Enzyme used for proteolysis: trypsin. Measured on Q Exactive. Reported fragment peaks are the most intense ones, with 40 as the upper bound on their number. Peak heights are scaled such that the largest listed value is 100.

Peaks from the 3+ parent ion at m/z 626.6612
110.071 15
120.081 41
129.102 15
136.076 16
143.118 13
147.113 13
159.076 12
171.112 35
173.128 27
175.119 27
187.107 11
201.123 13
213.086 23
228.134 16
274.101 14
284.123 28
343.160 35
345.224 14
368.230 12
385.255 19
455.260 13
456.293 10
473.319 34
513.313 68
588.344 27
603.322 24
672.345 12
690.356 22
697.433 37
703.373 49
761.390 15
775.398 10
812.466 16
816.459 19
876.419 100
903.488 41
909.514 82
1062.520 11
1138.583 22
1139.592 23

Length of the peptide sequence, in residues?
It contains 17 residues.

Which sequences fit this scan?
RELGFSADVSIDDGLRK 0.99

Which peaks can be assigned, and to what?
{"imm(F)": 120.081, "y1-H2O": 129.102, "int. LG-CO": 143.118, "y1": 147.113, "int. SA": 159.076, "int. LG": 171.112, "int. SI-CO": 173.128, "int. VS": 187.107, "int. SI": 201.123, "int. SAD": 274.101, "y4-NH3": 456.293, "y4": 473.319, "y5": 588.344, "b5": 603.322, "b6-H2O": 672.345, "b6": 690.356, "y6": 703.373, "b7": 761.390, "y7": 816.459, "b8": 876.419, "y8": 903.488, "b10": 1062.520}

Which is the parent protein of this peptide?
3-beta hydroxysteroid dehydrogenase/isomerase family protein (L490_4997, A0ABR4RFC8), residues 309 to 325.

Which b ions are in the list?
b5, b6, b7, b8 and b10.

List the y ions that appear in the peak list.
y1, y4, y5, y6, y7 and y8.